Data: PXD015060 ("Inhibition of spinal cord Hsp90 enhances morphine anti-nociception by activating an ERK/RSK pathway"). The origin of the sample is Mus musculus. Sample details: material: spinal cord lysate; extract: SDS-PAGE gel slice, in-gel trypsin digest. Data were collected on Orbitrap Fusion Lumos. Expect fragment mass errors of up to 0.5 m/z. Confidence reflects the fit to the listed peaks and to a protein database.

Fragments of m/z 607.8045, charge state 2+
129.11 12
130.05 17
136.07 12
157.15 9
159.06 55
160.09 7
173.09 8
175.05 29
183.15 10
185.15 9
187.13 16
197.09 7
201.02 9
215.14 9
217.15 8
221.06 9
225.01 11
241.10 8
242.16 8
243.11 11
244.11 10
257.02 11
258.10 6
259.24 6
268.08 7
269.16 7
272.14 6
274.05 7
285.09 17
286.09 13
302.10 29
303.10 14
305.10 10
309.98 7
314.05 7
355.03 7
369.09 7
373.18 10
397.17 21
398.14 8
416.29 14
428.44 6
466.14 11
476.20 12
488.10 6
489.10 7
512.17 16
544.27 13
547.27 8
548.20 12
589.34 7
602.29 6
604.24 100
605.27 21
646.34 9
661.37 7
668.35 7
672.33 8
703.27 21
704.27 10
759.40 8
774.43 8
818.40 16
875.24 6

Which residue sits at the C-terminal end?
R, arginine.

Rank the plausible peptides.
[Gln->pyro-Glu]-QVWDVGMLQR
P(correct): 99%

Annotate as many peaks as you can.
y1-H2O at 157.15, W immonium at 159.06, y1 at 175.05, a2 at 183.15, y2-H2O at 285.09, y2 at 303.10, a3 at 369.09, b3 at 397.17, y3 at 416.29, b4 at 512.17, y4 at 547.27, y5 at 604.24, y5 M+1 at 605.27, b6 at 668.35, y6 at 703.27, y6 M+1 at 704.27, y7 at 818.40

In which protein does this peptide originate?
Mevalonate kinase (Mvk, Q9R008), residues 60 to 69.